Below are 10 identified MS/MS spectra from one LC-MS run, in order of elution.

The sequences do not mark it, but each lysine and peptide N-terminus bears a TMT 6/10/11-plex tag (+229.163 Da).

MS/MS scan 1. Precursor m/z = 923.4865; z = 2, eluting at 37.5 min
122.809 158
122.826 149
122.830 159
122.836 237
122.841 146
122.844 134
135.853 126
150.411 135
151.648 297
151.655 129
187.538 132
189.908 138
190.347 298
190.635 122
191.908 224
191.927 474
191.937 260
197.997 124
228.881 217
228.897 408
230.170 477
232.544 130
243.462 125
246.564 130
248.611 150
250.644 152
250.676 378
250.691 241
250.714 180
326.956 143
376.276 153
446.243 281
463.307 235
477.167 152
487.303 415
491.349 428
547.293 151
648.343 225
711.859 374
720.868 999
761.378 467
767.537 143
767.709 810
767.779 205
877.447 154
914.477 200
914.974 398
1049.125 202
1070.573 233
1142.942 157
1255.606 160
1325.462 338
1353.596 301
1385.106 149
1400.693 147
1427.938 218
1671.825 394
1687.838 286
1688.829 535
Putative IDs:
1. SETTGATSYQQSK	0.90
Formula: C72[13C]8H130N18[15N]2O29
Mass error: +3.4 ppm
Cleavages seen: 8 of 12
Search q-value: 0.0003
Ions assigned:
- 376.276: y(1)
- 463.307: y(2)
- 1070.573: y(7)
- 446.243: b(2)
- 547.293: b(3)
- 648.343: b(4)
- 877.447: b(7)
- 1255.606: b(10)
- 914.477: prec-H2O++
- 914.974: prec-NH3++
- 230.170: intact tag

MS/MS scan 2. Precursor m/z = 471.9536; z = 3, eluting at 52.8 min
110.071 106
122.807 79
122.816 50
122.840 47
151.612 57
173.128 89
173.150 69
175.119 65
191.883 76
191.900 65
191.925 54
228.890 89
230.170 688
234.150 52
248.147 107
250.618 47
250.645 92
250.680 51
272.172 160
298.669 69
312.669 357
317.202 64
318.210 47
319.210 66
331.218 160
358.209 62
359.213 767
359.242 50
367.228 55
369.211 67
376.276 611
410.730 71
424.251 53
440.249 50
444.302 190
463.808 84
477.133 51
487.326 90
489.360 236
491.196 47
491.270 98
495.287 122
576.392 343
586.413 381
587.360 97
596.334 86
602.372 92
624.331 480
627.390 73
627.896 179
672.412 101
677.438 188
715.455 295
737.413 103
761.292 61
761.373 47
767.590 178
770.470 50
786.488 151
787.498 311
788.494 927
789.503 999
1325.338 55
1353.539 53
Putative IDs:
1. HGAELTSIK	0.99
Formula: C57[13C]8H110N14[15N]2O18
Mass error: -0.2 ppm
Cleavages seen: 8 of 8
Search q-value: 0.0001
Ions assigned:
- 376.276: y(1)
- 489.360: y(2)
- 576.392: y(3)
- 677.438: y(4)
- 367.228: b(1)
- 424.251: b(2)
- 495.287: b(3)
- 248.147: b(3)++
- 624.331: b(4)
- 312.669: b(4)++
- 737.413: b(5)
- 369.211: b(5)++
- 410.730: b(6)-H2O++
- 596.334: a(4)
- 110.071: imm(H)
- 230.170: intact tag

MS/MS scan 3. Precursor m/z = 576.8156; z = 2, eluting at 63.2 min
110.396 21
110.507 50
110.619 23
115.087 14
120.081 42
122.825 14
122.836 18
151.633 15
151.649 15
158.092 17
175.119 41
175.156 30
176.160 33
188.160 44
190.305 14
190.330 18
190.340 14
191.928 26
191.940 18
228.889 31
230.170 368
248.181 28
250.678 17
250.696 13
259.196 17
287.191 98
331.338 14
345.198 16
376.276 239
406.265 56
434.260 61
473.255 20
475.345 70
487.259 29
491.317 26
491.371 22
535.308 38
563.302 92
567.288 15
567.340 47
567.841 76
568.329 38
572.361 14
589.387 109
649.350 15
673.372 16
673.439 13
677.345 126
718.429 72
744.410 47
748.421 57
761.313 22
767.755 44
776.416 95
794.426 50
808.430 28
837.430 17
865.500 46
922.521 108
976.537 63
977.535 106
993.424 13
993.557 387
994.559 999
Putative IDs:
1. DQISAFSR	0.90
Formula: C47[13C]4H82N13[15N]O16
Mass error: +2.5 ppm
Cleavages seen: 6 of 7
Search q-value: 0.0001
Source protein: XRE family transcriptional regulator (BWR10_01065, A0A0E3CMU8)
Ions assigned:
- 175.119: y(1)
- 567.288: y(5)
- 808.430: y(7)
- 345.198: b(1)
- 473.255: b(2)
- 673.372: b(4)
- 744.410: b(5)
- 158.092: y(1)-NH3
- 568.329: b(3)-H2O
- 120.081: imm(F)
- 230.170: intact tag

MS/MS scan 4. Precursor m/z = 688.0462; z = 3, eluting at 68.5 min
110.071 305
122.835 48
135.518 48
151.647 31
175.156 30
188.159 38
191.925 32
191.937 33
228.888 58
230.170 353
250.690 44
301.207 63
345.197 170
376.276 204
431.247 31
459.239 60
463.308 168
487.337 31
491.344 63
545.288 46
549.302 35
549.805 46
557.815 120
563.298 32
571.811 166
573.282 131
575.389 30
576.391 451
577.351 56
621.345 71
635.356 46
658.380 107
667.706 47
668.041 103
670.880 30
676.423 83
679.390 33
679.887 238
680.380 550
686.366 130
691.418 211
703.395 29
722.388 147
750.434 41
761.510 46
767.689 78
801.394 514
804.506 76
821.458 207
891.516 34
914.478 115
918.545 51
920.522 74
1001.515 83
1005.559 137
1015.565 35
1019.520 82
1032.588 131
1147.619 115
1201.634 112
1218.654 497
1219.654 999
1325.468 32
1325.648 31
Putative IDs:
1. AYIVTNNHVVSGSDK	0.90
Formula: C85[13C]8H150N22[15N]2O28
Mass error: -4.5 ppm
Cleavages seen: 10 of 14
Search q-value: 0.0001
Ions assigned:
- 376.276: y(1)
- 635.356: y(4)
- 722.388: y(5)
- 821.458: y(6)
- 920.522: y(7)
- 301.207: b(1)
- 577.351: b(3)
- 676.423: b(4)
- 891.516: b(6)
- 1005.559: b(7)
- 571.811: b(8)++
- 621.345: b(9)++
- 670.880: b(10)++
- 563.298: b(8)-NH3++
- 110.071: imm(H)
- 230.170: intact tag
Apparently also in the isolation window: DNNIDLSK [z=2] - b(2) 459.239, y(2) 463.308, b(3) 573.282, y(3) 576.391, b(4) 686.366, y(4) 691.418, b(5) 801.394, y(5) 804.506, b(6) 914.478, y(6) 918.545, b(7) 1001.515, y(7) 1032.588

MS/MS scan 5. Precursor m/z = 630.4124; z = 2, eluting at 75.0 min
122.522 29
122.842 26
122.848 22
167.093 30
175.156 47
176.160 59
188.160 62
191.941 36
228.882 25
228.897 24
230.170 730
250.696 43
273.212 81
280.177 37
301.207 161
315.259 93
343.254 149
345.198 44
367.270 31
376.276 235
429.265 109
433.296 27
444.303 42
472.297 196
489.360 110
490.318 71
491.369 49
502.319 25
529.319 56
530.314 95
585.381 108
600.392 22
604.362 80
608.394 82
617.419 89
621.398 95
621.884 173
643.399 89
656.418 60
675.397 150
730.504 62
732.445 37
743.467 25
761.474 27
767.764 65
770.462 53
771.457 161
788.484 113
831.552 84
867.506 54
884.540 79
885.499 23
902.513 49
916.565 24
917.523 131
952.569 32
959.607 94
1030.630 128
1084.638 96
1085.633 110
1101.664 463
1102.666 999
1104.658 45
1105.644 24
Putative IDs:
1. AQTLQLK	0.99
Formula: C51[13C]8H104N12[15N]2O15
Mass error: +7.0 ppm
Cleavages seen: 6 of 6
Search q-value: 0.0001
Ions assigned:
- 376.276: y(1)
- 489.360: y(2)
- 617.419: y(3)
- 730.504: y(4)
- 831.552: y(5)
- 959.607: y(6)
- 301.207: b(1)
- 429.265: b(2)
- 530.314: b(3)
- 643.399: b(4)
- 771.457: b(5)
- 884.540: b(6)
- 600.392: y(3)-NH3
- 867.506: b(6)-NH3
- 273.212: a(1)
- 502.319: a(3)
- 743.467: a(5)
- 621.398: prec-H2O++
- 230.170: intact tag

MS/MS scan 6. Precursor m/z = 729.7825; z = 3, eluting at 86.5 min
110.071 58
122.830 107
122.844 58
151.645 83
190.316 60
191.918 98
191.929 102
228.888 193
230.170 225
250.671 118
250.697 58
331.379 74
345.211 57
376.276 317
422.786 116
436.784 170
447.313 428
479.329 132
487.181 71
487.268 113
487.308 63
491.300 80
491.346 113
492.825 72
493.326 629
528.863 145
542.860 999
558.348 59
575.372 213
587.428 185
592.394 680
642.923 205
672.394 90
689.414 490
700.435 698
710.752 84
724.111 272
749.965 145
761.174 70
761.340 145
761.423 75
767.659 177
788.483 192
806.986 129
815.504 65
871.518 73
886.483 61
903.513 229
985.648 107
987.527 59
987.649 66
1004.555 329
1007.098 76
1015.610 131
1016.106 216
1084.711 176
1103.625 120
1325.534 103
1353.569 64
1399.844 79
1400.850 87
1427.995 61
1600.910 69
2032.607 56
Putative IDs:
1. KPSTLVVTDVNQAK	0.99
Formula: C89[13C]12H174N21[15N]3O28
Mass error: +0.6 ppm
Cleavages seen: 11 of 13
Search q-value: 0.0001
Source protein: L-sorbose 1-phosphate reductase (CYJ91_11605, A0A249DBY4)
Ions assigned:
- 376.276: y(1)
- 447.313: y(2)
- 575.372: y(3)
- 689.414: y(4)
- 345.211: y(4)++
- 788.483: y(5)
- 903.513: y(6)
- 1004.555: y(7)
- 1103.625: y(8)
- 1600.910: y(13)
- 587.428: b(1)
- 436.784: b(4)++
- 985.648: b(5)
- 493.326: b(5)++
- 1084.711: b(6)
- 542.860: b(6)++
- 592.394: b(7)++
- 642.923: b(8)++
- 1399.844: b(9)
- 700.435: b(9)++
- 749.965: b(10)++
- 806.986: b(11)++
- 558.348: y(3)-NH3
- 672.394: y(4)-NH3
- 886.483: y(6)-NH3
- 987.527: y(7)-NH3
- 724.111: prec-NH3+++
- 230.170: intact tag
- 1400.850: b(9) isotope

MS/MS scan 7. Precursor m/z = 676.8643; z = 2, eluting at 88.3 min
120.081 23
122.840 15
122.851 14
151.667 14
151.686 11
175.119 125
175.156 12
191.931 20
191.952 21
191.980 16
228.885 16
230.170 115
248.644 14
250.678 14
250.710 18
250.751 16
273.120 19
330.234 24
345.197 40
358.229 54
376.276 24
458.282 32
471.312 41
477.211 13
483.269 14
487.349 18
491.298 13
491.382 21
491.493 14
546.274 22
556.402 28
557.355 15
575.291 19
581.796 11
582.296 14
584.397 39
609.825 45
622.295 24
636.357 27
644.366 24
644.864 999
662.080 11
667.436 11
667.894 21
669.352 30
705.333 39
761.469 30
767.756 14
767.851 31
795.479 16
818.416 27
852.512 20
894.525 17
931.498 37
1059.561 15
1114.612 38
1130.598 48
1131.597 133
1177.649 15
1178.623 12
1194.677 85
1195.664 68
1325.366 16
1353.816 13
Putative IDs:
1. QLLM[+15.9949]GAGFDR	0.90
Formula: C56[13C]4H98N15[15N]O17S
Mass error: +1.4 ppm
Cleavages seen: 5 of 9
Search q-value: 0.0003
Source protein: Aspartate--tRNA ligase (aspS, A0AAP7KKA4)
Ions assigned:
- 175.119: y(1)
- 622.295: y(6)
- 358.229: b(1)
- 471.312: b(2)
- 584.397: b(3)
- 273.120: y(2)-NH3
- 477.211: y(4)-NH3
- 705.333: y(7)-CH4SO
- 818.416: y(8)-CH4SO
- 931.498: y(9)-CH4SO
- 667.436: b(4)-CH4SO
- 852.512: b(7)-CH4SO
- 1114.612: b(9)-CH4SO
- 330.234: a(1)
- 556.402: a(3)
- 644.864: prec-CH4SO++
- 120.081: imm(F)
- 230.170: intact tag

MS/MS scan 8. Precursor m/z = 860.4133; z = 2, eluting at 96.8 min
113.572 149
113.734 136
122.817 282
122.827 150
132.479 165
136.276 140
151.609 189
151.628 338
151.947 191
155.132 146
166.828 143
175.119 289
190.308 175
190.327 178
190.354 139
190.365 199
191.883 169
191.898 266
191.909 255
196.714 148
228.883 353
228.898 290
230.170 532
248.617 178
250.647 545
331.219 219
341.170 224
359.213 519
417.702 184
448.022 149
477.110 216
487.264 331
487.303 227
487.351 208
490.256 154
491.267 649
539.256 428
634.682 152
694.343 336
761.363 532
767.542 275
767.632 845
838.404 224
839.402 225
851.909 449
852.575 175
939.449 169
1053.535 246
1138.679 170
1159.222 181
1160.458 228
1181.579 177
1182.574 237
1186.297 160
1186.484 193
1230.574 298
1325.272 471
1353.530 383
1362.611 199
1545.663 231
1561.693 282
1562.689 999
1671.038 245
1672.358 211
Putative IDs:
1. EMGFTSGIENYSR	0.99
Formula: C71[13C]4H115N18[15N]O25S
Mass error: -0.9 ppm
Cleavages seen: 7 of 12
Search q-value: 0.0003
Source protein: UvrABC system protein B (uvrB, A0AAX0K4U5)
Ions assigned:
- 175.119: y(1)
- 539.256: y(4)
- 838.404: y(7)
- 1230.574: y(11)
- 359.213: b(1)
- 490.256: b(2)
- 694.343: b(4)
- 939.449: b(7)
- 1181.579: b(9)
- 331.219: a(1)
- 851.909: prec-NH3++
- 230.170: intact tag
- 839.402: y(7) isotope
- 1182.574: b(9) isotope

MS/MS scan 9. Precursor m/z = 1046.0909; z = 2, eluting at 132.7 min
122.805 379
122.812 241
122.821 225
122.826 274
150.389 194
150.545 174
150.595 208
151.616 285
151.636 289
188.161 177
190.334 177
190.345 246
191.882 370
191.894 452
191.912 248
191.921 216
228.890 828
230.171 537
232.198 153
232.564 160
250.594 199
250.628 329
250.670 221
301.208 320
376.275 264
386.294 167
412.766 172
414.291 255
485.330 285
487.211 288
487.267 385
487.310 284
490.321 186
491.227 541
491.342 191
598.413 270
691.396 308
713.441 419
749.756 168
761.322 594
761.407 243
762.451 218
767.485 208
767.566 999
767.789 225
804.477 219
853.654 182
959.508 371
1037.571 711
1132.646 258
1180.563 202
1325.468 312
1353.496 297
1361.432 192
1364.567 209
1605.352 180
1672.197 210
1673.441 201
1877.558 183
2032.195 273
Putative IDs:
1. AIALDMDNTLLNSNK	0.90
Formula: C84[13C]8H157N21[15N]2O29S
Mass error: +10.8 ppm
Cleavages seen: 10 of 14
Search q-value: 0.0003
Ions assigned:
- 376.275: y(1)
- 490.321: y(2)
- 691.396: y(4)
- 804.477: y(5)
- 1132.646: y(8)
- 301.208: b(1)
- 414.291: b(2)
- 485.330: b(3)
- 598.413: b(4)
- 713.441: b(5)
- 959.508: b(7)
- 386.294: a(2)
- 1037.571: prec-NH3++
- 230.171: intact tag

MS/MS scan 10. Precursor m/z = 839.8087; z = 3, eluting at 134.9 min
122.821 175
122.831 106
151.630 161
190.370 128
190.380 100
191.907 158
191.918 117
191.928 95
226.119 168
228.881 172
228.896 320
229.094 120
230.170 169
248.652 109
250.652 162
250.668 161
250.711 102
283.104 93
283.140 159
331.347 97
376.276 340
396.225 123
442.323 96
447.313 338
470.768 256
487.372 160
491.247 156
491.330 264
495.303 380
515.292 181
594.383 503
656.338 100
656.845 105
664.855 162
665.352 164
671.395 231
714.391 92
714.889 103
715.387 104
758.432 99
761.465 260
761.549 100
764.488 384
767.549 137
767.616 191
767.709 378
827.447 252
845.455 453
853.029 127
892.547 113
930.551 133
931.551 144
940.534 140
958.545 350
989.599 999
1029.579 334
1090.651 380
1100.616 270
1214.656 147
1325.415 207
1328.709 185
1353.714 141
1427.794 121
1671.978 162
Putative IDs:
1. VLNDSSIAANNVTPQGLFAK	0.99
Formula: C106[13C]8H187N27[15N]2O34
Mass error: +1.5 ppm
Cleavages seen: 16 of 19
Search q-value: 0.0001
Ions assigned:
- 376.276: y(1)
- 447.313: y(2)
- 594.383: y(3)
- 764.488: y(5)
- 892.547: y(6)
- 989.599: y(7)
- 495.303: y(7)++
- 1090.651: y(8)
- 442.323: b(2)
- 671.395: b(4)
- 758.432: b(5)
- 845.455: b(6)
- 958.545: b(7)
- 1029.579: b(8)
- 1100.616: b(9)
- 1214.656: b(10)
- 1328.709: b(11)
- 827.447: b(6)-H2O
- 940.534: b(7)-H2O
- 930.551: a(7)
- 226.119: internal PQ
- 229.094: internal NN
- 283.140: internal PQG
- 396.225: internal PQGL
- 230.170: intact tag
- 931.551: a(7) isotope

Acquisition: Taxon: Lacticaseibacillus rhamnosus. Experimental condition: strain: BS-Pro-8 (KCTC 15876BP); material: bacterial vesicles (extracellular vesicles and cell-derived vesicles, pooled); method: TMT 6-plex, nano-LC C18, Orbitrap Exploris 480; tmt channels: extracellular vesicles and cell-derived vesicles. enzyme=trypsin. The peptide ions were fragmented by HCD.